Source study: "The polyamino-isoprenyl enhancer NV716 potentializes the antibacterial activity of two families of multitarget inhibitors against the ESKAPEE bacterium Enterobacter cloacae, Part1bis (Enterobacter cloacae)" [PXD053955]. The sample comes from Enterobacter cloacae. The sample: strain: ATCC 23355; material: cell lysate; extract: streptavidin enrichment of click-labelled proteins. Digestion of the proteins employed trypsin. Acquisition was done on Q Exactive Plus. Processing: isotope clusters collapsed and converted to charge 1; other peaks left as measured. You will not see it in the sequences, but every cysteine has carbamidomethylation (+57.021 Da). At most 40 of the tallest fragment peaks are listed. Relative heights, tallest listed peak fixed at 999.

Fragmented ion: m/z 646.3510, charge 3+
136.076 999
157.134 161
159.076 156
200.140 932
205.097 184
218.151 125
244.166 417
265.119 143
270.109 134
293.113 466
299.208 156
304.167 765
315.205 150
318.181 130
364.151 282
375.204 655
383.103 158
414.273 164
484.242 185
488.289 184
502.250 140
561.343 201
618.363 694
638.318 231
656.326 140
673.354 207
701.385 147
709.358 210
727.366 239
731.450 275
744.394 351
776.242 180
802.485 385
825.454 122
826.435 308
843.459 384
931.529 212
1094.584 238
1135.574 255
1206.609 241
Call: ASETLK(+43.01)AVYEAIGFVAKP (strong)
Calculated mass: 1936.0306 Da | Precursor error: +0.3 ppm | Explained intensity: 88% | Species: Enterobacter cloacae | Order taken from the database: A1-S2, T4-L5, K17-P18
Peaks accounted for:
136.076  immonium Y
159.076  b2
200.140  int(AK)
205.097  int(GF)
244.166  y2
265.119  int(YE-CO)
270.109  b3-H2O
293.113  int(YE)
299.208  int(VAK)
304.167  int(GFV)
315.205  y3
318.181  int(IGF)
364.151  int(YEA)
375.204  int(GFVA)
414.273  y4
484.242  b5-H2O
502.250  b5
561.343  y5
618.363  y6
656.326  b6-NH3
673.354  b6
727.366  b7-NH3
731.450  y7
744.394  b7
802.485  y8
825.454  y15++
826.435  b8-NH3
843.459  b8
931.529  y9
1094.584  y10
1135.574  b10
1206.609  b11